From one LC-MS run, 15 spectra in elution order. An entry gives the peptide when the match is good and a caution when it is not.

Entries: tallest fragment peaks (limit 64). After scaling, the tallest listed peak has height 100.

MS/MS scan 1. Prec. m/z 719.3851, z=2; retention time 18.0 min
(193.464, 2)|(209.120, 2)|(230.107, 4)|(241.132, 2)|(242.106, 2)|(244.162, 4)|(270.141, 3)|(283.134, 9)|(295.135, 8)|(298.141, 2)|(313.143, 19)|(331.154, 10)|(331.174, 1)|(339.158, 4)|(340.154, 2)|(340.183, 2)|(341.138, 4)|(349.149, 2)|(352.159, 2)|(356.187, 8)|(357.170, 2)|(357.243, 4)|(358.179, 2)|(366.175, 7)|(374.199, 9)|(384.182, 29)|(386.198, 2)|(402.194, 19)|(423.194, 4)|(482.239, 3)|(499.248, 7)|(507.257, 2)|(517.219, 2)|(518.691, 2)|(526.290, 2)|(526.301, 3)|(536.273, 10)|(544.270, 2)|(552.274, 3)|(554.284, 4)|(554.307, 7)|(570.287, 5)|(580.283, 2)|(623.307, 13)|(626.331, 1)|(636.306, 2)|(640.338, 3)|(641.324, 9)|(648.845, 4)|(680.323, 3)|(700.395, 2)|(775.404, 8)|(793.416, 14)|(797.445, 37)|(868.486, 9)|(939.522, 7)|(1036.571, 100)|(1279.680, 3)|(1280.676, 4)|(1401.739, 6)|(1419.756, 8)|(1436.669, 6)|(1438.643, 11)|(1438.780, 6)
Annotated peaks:
244.162	y(2) +PK
357.243	y(3) +I
700.395	y(7)
797.445	y(8) +P
868.486	y(9) +A
939.522	y(10) +A
1036.571	y(11) +P
554.307	y(12)^2 +A
331.154	b(4)
402.194	b(5) +A
499.248	b(6) +P
570.287	b(7) +A
641.324	b(8) +A
313.143	b(4)-H2O
384.182	b(5)-H2O
552.274	b(7)-H2O
623.307	b(8)-H2O
374.199	a(5)
386.198	int GNTI
Proposed sequence: AATSAPAAPAGNTIPK
Confidence: very high, 99%
Modified residues: none | Molecular formula: C62H104N18O21 | Precursor error: -4.7 ppm | Explained intensity: 62% | Cleavages seen: 8 of 15 | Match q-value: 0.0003 | Measured neutral mass: 1436.756 Da | Specificity: one end was not made by the enzyme

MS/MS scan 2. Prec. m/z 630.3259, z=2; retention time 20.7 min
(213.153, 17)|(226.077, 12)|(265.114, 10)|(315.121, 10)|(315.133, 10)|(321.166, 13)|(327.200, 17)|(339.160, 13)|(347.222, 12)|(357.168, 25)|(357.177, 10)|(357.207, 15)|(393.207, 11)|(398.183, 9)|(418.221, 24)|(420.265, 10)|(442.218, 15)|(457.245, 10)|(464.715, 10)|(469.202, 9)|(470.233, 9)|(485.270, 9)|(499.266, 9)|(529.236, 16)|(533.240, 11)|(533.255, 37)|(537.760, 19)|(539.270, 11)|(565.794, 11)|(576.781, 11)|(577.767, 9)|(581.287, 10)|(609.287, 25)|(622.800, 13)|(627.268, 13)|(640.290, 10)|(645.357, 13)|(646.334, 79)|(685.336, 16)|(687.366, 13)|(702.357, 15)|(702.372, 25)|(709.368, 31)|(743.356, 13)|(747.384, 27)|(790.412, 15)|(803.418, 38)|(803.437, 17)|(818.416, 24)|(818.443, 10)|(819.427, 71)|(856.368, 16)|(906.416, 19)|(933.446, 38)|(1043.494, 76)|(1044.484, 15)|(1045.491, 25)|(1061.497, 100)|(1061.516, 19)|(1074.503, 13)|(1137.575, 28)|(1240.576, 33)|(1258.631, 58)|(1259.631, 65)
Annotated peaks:
347.222	y(3) +ISK
645.357	y(6) +PSN
702.372	y(7) +G
803.418	y(8) +T
357.177	b(3) +ENL
685.336	y(7)-NH3
393.207	y(8)-H2O^2
226.077	b(2)-H2O
339.160	b(3)-H2O
539.270	b(5)-H2O
Proposed sequence: ENLVTGPSNISK picked at isotope +1
Confidence: moderate, 75%
Measured neutral mass: 1258.637 Da (M+1 peak)

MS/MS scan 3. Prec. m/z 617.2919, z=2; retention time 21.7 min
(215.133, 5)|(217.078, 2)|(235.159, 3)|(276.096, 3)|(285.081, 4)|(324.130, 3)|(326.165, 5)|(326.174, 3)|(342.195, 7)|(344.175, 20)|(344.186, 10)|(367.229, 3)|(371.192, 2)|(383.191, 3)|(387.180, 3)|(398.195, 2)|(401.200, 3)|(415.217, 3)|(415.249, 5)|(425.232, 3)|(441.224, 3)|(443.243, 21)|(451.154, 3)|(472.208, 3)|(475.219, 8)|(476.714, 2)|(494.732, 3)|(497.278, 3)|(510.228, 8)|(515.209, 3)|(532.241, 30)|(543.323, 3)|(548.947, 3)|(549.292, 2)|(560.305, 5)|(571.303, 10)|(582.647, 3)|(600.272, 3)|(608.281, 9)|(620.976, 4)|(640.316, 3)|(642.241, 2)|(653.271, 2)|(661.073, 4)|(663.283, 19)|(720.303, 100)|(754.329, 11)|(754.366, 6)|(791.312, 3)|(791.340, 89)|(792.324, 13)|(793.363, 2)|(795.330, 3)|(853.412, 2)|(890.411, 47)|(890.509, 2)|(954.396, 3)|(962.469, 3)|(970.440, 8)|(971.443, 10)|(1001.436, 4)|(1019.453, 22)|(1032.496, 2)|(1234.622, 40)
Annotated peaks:
475.219	y(4)
532.241	y(5) +G
663.283	y(6) +M
720.303	y(7) +G
791.340	y(8) +A
890.411	y(9) +V
1019.453	y(10) +E
510.228	y(10)^2
215.133	b(2) +TL
344.186	b(3) +E
443.243	b(4) +V
571.303	b(6) +AG
515.209	y(5)-NH3
1001.436	y(10)-H2O
326.174	b(3)-H2O
425.232	b(4)-H2O
415.249	a(4)
608.281	precursor-H2O^2
Proposed sequence: TLEVAGMGQDGR
Confidence: very high, 99%
Modified residues: none | Molecular formula: C49H84N16O19S | Precursor error: -10.3 ppm | Explained intensity: 63% | Cleavages seen: 7 of 11 | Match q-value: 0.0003 | Measured neutral mass: 1232.569 Da | Specificity: one end was not made by the enzyme

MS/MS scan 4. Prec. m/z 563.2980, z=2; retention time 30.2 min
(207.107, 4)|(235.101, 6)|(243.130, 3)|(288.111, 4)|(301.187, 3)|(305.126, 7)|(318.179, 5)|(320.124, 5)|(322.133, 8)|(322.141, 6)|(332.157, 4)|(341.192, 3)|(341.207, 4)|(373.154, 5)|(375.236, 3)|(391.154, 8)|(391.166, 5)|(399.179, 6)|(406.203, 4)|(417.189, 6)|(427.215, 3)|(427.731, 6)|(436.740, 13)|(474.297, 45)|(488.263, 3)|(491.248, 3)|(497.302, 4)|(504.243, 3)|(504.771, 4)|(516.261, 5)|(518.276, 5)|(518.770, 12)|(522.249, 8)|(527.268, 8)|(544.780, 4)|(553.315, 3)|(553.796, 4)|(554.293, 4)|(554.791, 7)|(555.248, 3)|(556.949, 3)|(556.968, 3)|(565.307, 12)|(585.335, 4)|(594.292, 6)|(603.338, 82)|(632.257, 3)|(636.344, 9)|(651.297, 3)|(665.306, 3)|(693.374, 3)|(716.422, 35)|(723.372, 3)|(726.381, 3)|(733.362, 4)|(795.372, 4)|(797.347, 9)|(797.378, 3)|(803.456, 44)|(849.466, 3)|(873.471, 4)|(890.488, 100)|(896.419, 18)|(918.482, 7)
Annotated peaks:
375.236	y(3) +ISR
474.297	y(4) +V
603.338	y(5) +E
716.422	y(6) +L
803.456	y(7) +S
890.488	y(8) +S
527.268	y(9)^2 +Y
322.141	b(3) +AYS
522.249	b(5) +SL
651.297	b(6) +E
585.335	y(5)-H2O
873.471	y(8)-NH3
436.740	y(8)-H2O^2
518.276	y(9)-H2O^2
518.770	y(9)-NH3^2
391.166	b(4)-H2O
504.243	b(5)-H2O
553.796	precursor-H2O^2
554.293	precursor-NH3^2
243.130	int LE
554.791	precursor-NH3^2 M+1
Proposed sequence: AYSSLEVISR picked at isotope +1
Confidence: very high, 99%
Modified residues: none | Molecular formula: C49H81N13O17 | Explained intensity: 65% | Cleavages seen: 7 of 9 | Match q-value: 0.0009 | Measured neutral mass: 1124.581 Da (M+1 peak)

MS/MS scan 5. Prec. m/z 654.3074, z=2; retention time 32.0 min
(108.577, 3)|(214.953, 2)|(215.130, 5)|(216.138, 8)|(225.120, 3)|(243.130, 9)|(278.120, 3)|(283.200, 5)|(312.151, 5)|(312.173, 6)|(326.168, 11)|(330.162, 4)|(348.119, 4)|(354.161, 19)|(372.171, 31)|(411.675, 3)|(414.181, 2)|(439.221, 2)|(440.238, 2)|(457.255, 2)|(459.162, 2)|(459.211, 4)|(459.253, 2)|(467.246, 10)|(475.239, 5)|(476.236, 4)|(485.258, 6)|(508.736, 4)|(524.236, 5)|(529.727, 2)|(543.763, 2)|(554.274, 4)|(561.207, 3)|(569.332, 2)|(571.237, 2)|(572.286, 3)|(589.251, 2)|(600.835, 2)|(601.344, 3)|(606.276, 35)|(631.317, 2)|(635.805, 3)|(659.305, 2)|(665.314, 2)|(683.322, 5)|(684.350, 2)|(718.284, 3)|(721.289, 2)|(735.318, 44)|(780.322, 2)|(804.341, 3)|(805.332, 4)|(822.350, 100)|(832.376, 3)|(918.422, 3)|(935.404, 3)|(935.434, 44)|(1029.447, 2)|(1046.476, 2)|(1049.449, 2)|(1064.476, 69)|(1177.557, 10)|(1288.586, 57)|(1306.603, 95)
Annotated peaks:
312.173	y(2) +HR
475.239	y(3) +Y
606.276	y(4) +M
735.318	y(5) +E
822.350	y(6) +S
411.675	y(6)^2
935.434	y(7) +L
1064.476	y(8) +E
1177.557	y(9) +L
243.130	b(2) +EL
372.171	b(3) +E
485.258	b(4) +L
572.286	b(5) +S
832.376	b(7) +EM
589.251	y(4)-NH3
718.284	y(5)-NH3
804.341	y(6)-H2O
805.332	y(6)-NH3
918.422	y(7)-NH3
459.211	y(7)-H2O^2
1046.476	y(8)-H2O
524.236	y(8)-NH3^2
225.120	b(2)-H2O
354.161	b(3)-H2O
467.246	b(4)-H2O
554.274	b(5)-H2O
683.322	b(6)-H2O
1306.603	precursor
312.151	int ELS-H2O
330.162	int ELS
348.119	int SEM
561.207	int EMYH
Proposed sequence: ELELSEMYHR picked at isotope +1
Confidence: very high, 99%
Modified residues: none | Molecular formula: C56H87N15O19S | Explained intensity: 79% | Cleavages seen: 8 of 9 | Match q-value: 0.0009 | Measured neutral mass: 1306.600 Da (M+1 peak)

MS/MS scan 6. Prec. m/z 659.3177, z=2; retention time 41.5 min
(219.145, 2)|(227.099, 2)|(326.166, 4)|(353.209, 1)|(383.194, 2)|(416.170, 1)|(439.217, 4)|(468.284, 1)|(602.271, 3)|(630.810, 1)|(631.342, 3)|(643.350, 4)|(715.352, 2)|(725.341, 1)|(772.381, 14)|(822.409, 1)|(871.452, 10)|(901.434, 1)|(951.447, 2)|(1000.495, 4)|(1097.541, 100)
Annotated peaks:
439.217	y(3) +YEK
602.271	y(4) +Y
715.352	y(5) +L
772.381	y(6) +G
871.452	y(7) +V
1000.495	y(8) +E
1097.541	y(9) +P
630.810	y(10)^2 +Y
227.099	int PE
Proposed sequence: GYPEVGLYYEK
Confidence: very high, 99%
Modified residues: none | Molecular formula: C63H88N12O19 | Precursor error: -6.1 ppm | Explained intensity: 86% | Cleavages seen: 8 of 10 | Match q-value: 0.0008 | Measured neutral mass: 1316.621 Da | Specificity: one end was not made by the enzyme

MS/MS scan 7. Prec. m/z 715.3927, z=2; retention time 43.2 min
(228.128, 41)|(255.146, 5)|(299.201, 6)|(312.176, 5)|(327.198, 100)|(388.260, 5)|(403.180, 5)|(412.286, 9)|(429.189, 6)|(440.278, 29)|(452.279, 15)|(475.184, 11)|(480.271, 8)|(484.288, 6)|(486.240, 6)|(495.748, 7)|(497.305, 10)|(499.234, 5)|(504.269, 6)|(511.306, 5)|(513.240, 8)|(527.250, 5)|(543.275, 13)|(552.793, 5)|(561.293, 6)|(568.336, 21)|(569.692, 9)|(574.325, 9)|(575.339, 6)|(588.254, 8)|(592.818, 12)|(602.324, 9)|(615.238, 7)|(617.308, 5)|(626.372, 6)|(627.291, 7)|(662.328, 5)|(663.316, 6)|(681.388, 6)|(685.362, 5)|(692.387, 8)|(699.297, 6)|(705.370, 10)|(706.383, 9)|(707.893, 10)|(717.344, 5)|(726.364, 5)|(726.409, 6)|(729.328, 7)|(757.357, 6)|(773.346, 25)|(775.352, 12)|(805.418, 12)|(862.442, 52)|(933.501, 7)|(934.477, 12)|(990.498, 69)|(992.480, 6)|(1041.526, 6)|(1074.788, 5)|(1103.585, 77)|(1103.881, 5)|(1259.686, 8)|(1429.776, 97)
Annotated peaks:
388.260	y(4)
805.418	y(8)
862.442	y(9) +G
990.498	y(11) +GA
495.748	y(11)^2
1103.585	y(12) +I
327.198	b(3) +(+57.02)-VGI
440.278	b(4) +I
497.305	b(5) +G
568.336	b(6) +A
726.409	b(8) +GT
299.201	a(3)
412.286	a(4)
706.383	precursor-H2O^2
1429.776	precursor
Proposed sequence: (+57.02)-VGIIGAGTMGQGIAK
Confidence: moderate, 75%
Measured neutral mass: 1428.771 Da

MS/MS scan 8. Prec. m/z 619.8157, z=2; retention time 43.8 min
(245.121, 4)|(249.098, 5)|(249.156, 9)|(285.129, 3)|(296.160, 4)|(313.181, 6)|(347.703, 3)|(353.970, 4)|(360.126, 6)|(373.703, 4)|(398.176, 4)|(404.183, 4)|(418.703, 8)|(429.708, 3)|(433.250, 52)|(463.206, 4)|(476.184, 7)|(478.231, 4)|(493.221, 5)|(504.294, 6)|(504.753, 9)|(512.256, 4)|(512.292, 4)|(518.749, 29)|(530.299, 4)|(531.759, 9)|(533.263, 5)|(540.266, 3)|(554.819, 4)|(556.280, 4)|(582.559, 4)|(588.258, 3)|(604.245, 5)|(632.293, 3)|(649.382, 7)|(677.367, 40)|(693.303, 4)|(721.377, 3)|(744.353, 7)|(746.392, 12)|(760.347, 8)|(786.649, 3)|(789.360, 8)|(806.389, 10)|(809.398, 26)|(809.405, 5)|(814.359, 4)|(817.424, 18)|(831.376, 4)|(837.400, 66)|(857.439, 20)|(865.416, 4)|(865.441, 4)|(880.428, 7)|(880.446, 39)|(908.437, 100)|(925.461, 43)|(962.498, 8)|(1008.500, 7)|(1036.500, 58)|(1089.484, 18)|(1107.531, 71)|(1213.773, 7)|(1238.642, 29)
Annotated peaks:
806.389	y(7)
962.498	y(8) +R
433.250	b(3) +LYR
530.299	b(4) +P
677.367	b(5) +F
837.400	b(6) +C(+57.02)
908.437	b(7) +A
1036.500	b(8) +Q
518.749	b(8)^2
1107.531	b(9) +A
789.360	y(7)-NH3
512.292	b(4)-H2O
249.156	a(2)
809.405	a(6)
880.446	a(7)
1008.500	a(8)
Proposed sequence: LYRPFC(+57.02)AQAL
Confidence: very high, 99%
Modified residues: carbamidomethylation on C6 | Molecular formula: C57H87N15O14S | Precursor error: -8.8 ppm | Explained intensity: 58% | Cleavages seen: 8 of 9 | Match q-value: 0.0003 | Measured neutral mass: 1237.617 Da | Specificity: one end was not made by the enzyme

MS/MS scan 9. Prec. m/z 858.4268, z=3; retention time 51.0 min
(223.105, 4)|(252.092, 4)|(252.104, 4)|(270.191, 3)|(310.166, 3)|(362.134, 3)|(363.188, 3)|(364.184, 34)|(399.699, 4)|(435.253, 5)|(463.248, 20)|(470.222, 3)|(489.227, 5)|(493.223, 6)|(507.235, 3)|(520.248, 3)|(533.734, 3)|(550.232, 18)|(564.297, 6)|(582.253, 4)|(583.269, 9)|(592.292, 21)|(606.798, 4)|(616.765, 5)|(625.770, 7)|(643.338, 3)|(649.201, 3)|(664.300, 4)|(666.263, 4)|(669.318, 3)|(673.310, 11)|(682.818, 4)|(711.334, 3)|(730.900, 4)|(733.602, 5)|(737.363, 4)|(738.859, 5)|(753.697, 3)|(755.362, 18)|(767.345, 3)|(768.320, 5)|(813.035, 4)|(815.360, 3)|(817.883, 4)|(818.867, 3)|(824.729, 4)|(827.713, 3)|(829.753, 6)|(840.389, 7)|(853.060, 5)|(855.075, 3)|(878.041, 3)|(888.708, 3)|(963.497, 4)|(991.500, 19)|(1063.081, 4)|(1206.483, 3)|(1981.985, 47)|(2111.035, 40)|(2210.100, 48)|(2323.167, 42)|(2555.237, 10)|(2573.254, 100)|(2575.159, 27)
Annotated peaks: none
Proposed sequence: no confident match
Measured neutral mass: 2572.259 Da

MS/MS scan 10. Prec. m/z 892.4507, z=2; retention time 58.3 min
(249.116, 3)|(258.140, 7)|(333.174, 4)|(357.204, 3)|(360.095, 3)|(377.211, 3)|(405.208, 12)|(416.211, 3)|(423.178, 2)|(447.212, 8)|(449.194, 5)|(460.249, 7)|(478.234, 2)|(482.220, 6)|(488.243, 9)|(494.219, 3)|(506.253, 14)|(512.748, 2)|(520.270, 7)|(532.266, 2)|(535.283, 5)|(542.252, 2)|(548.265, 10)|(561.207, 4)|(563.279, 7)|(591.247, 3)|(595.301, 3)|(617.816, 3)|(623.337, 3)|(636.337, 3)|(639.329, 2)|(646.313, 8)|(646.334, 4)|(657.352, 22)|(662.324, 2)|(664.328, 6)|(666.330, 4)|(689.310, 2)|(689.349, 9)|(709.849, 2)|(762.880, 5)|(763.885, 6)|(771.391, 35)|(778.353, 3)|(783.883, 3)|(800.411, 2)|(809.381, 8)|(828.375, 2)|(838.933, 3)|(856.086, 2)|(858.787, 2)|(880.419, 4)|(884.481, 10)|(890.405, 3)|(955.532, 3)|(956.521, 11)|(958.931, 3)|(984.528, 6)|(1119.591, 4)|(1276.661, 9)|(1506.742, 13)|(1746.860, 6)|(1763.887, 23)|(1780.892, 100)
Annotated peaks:
333.174	y(3) +GEK
447.212	y(4) +N
657.352	y(6) +PL
771.391	y(7) +N
884.481	y(8) +I
955.532	y(9) +A
1276.661	y(12) +GTY
689.349	y(13)^2 +T
762.880	y(14)^2 +F
258.140	b(3) +TGV
405.208	b(4) +F
506.253	b(5) +T
563.279	b(6) +G
664.328	b(7) +T
1506.742	b(15)
639.329	y(6)-H2O
488.243	b(5)-H2O
646.313	b(7)-H2O
809.381	b(8)-H2O
880.419	b(9)-H2O
535.283	a(6)
Proposed sequence: TGVFTGTYAINPLNGEK picked at isotope +2
Confidence: very high, 99%
Modified residues: none | Molecular formula: C80H124N20O26 | Explained intensity: 42% | Cleavages seen: 12 of 16 | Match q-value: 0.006 | Measured neutral mass: 1782.887 Da (M+2 peak)

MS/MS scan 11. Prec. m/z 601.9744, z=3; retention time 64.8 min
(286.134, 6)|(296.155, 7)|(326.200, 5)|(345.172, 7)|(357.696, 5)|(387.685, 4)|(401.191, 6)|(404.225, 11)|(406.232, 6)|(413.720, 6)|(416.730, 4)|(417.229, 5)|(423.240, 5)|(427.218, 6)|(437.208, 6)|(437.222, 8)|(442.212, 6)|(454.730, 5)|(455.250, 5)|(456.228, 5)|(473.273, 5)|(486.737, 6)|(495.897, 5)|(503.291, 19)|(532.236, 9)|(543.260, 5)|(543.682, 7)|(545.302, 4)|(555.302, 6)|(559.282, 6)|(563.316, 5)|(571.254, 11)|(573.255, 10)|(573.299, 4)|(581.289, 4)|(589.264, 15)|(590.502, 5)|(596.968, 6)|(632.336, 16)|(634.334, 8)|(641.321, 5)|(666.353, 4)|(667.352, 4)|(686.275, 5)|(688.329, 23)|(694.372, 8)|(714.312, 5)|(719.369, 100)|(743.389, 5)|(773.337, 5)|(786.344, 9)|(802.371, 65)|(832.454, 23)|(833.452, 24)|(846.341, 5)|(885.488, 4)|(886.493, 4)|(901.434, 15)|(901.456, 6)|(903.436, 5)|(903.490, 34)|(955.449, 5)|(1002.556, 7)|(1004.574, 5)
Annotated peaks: none
Proposed sequence: no confident match
Measured neutral mass: 1802.901 Da

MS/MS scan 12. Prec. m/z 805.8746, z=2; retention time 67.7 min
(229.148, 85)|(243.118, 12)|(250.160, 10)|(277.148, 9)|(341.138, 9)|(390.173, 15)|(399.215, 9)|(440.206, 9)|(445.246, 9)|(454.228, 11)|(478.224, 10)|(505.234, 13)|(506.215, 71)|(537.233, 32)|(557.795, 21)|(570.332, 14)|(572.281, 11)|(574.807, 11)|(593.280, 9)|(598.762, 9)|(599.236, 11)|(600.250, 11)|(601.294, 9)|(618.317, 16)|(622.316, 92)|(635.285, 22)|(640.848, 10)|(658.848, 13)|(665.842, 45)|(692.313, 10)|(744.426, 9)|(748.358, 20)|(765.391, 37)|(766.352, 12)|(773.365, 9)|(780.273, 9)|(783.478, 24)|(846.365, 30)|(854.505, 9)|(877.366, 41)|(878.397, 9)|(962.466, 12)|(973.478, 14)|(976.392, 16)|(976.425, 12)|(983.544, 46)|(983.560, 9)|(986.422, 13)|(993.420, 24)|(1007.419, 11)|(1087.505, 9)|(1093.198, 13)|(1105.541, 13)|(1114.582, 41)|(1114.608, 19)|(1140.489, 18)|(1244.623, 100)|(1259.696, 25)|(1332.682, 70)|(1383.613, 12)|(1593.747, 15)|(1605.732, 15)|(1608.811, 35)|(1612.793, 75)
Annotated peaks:
229.148	y(2) +PI
618.317	y(6)
765.391	y(7) +F
1105.541	y(10) +PNE
506.215	b(4)
846.365	b(7) +PNE
993.420	b(8) +F
1140.489	b(9) +F
454.228	y(5)-NH3
601.294	y(6)-NH3
748.358	y(7)-NH3
1087.505	y(10)-H2O
976.392	b(8)-NH3
478.224	a(4)
Proposed sequence: VYNEPNEFFGGQPI
Confidence: moderate, 80%
Measured neutral mass: 1609.735 Da

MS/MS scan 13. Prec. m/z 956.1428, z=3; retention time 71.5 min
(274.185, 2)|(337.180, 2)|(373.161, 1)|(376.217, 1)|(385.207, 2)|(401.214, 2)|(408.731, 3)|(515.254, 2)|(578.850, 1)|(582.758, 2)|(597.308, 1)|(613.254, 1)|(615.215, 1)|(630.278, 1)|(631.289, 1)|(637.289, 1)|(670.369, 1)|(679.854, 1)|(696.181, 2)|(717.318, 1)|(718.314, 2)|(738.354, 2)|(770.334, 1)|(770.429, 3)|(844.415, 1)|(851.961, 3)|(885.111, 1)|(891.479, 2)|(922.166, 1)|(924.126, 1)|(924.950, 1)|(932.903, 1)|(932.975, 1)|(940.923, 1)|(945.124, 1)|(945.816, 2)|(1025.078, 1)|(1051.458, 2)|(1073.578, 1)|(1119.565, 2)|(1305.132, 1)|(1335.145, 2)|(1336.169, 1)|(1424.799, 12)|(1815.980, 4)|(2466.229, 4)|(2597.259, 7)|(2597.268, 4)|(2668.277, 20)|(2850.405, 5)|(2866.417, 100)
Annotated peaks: none
Proposed sequence: no reliable match
Measured neutral mass: 2865.407 Da

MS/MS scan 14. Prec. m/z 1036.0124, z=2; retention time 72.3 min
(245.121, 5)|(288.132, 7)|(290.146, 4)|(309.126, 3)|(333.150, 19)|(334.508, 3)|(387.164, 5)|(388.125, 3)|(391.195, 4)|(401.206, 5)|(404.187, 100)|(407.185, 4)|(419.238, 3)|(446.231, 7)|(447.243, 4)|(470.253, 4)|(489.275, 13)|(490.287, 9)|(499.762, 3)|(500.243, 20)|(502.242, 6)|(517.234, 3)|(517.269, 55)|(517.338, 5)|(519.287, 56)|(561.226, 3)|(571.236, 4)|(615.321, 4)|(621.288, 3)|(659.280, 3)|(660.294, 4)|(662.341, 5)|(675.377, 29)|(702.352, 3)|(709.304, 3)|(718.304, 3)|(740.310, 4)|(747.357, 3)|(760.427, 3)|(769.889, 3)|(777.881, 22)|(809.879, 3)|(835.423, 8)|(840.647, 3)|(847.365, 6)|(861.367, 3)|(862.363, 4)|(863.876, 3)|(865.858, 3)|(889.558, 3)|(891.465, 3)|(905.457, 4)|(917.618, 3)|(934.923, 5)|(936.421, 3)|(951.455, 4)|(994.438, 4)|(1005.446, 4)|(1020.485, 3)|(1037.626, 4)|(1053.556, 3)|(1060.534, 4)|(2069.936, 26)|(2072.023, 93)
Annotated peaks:
519.287	y(5)
675.377	y(7) +GV
777.881	y(14)^2
905.457	y(17)^2 +AAI
333.150	b(3) +NFA
404.187	b(4) +A
517.269	b(5) +I
1020.485	b(9)
387.164	b(4)-NH3
500.243	b(5)-NH3
489.275	a(5)
290.146	int FAA
Proposed sequence: NFAAIPYENYNVGVPFAGK
Confidence: moderate, 80%
Measured neutral mass: 2070.010 Da

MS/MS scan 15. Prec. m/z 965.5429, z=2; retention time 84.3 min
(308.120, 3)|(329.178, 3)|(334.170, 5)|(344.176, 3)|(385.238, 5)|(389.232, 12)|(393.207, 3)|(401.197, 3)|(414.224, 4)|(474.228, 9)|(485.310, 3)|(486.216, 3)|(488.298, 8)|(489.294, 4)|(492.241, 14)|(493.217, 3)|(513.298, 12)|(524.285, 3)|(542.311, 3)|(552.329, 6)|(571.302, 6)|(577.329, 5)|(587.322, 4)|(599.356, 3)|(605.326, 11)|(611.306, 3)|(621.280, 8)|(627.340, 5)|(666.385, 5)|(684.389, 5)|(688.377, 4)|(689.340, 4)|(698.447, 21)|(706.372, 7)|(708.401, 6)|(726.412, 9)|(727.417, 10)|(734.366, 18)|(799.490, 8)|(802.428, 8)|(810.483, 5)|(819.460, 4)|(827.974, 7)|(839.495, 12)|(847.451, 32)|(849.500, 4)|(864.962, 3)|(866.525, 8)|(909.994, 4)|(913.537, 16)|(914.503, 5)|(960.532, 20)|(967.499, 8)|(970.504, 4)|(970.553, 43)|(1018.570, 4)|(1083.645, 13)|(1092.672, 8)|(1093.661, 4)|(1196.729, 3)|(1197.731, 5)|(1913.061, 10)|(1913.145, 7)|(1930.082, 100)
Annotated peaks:
389.232	y(3) +E(+14.02)VK
488.298	y(4) +V
698.447	y(6) +PL
799.490	y(7) +T
913.537	y(8) +N
970.553	y(9) +G
1083.645	y(10) +I
542.311	y(10)^2
1196.729	y(11) +L
334.170	b(3) +IYG
492.241	b(5) +SA
605.326	b(6) +L
734.366	b(7) +E
847.451	b(8) +L
960.532	b(9) +I
474.228	b(5)-H2O
587.322	b(6)-H2O
577.329	a(6)
706.372	a(7)
819.460	a(8)
1930.082	precursor
308.120	int YGS
329.178	int GSAL
Proposed sequence: IYGSALELIGNTPLVE(+14.02)VK
Confidence: high, 85%
Modified residues: methylation on E16 | Molecular formula: C89H148N20O27 | Precursor error: -5.7 ppm | Explained intensity: 62% | Cleavages seen: 11 of 17 | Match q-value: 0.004 | Measured neutral mass: 1929.071 Da

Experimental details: Enzyme: trypsin.